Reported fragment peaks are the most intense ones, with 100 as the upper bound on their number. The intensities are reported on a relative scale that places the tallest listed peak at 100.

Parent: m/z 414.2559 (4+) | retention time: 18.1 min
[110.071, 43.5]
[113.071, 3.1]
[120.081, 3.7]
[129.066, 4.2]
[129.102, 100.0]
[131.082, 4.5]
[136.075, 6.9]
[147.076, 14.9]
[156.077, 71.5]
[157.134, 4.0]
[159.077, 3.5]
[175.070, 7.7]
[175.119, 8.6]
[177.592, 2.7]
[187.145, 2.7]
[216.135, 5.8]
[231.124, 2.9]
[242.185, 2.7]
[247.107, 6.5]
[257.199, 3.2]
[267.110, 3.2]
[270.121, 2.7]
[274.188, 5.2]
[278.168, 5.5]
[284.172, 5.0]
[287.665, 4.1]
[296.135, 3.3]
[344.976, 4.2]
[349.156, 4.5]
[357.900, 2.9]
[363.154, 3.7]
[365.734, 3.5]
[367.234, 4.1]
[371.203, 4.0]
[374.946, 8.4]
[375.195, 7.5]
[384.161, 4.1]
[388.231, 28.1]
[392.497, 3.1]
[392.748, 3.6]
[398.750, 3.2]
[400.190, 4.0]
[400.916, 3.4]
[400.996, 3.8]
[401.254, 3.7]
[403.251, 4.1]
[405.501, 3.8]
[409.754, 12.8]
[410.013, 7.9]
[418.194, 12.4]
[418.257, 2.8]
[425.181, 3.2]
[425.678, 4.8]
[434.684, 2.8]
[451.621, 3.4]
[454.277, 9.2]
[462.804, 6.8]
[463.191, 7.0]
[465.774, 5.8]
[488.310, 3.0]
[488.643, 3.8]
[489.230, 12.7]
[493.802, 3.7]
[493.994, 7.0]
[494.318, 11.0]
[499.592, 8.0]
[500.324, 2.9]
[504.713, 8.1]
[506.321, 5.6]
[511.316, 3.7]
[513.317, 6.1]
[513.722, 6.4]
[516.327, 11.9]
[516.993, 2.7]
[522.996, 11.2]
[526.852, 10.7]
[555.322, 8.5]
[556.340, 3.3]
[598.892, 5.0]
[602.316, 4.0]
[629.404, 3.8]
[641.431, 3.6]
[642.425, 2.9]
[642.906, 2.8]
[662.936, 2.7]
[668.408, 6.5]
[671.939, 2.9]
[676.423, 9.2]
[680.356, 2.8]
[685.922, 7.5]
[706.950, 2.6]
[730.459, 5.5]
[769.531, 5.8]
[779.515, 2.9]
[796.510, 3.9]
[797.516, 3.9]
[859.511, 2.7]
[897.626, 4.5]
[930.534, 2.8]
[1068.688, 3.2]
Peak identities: 110.071 (immonium H), 147.076 (a2), 156.077 (y1), 175.070 (b2), 278.168 (y5^2), 284.172 (y2), 367.234 (b10^3), 392.497 (y14^4), 392.748 (y14^4+i), 400.916 (b11^3), 401.254 (b11^3+i), 409.754 (prec-18^4), 418.194 (b4), 454.277 (y4), 462.804 (y8^2), 489.230 (b5), 493.802 (b9^2), 522.996 (y14^3), 526.852 (y9^2), 555.322 (y5), 602.316 (b6), 668.408 (y6), 676.423 (y12^2), 685.922 (b13^2), 796.510 (y7), 797.516 (y7+i)
Putative IDs:
#1 SSKDAIKKKLTGIKH - 99%
Formula: C73H132N22O21 | Monoisotopic mass: 1652.9937 Da | Mass error: +0.5 ppm | Bonds covered: 13 of 14 | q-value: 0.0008 | From protein: Cofilin-1 (CFL1, P23528) | Position in protein: 119-133 | Taxon: Homo sapiens | Residues whose order the peaks leave open: G12-I13

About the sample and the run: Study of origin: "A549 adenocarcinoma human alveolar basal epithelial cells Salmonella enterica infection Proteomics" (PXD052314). Species listed for the study: Escherichia coli and Homo sapiens. The sample: strain: A549; material: cells. These peptides were analyzed without prior protease digestion. Precursors were fragmented using HCD; instrument: Orbitrap Exploris 480.